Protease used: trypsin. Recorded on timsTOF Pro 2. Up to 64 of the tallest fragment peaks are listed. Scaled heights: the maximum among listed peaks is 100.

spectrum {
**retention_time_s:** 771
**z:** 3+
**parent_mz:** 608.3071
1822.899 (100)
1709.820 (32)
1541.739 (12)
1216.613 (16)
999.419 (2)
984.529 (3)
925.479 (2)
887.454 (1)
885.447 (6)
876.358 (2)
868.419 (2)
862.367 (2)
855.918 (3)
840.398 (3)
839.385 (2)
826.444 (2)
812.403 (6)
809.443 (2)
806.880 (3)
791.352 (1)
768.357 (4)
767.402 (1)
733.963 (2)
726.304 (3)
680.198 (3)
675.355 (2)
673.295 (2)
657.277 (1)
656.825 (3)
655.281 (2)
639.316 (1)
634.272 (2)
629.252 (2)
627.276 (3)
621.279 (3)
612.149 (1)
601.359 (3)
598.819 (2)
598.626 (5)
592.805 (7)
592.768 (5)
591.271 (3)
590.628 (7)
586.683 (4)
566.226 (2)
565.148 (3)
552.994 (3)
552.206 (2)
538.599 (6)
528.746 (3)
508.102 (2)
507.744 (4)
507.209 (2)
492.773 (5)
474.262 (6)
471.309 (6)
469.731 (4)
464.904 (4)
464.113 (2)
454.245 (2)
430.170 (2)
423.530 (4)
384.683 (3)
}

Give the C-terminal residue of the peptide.
R = arginine.

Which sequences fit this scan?
LPANDQEAVGNNEPAKR (confidence 99%)

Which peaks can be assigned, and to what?
471.309: y4
492.773: y9²⁺
592.805: y11²⁺
639.316: b6
656.825: y12²⁺
768.357: b7
806.880: y15²⁺
839.385: b8
868.419: y8-NH3
885.447: y8
984.529: y9
1541.739: y14
1709.820: y16
1822.899: p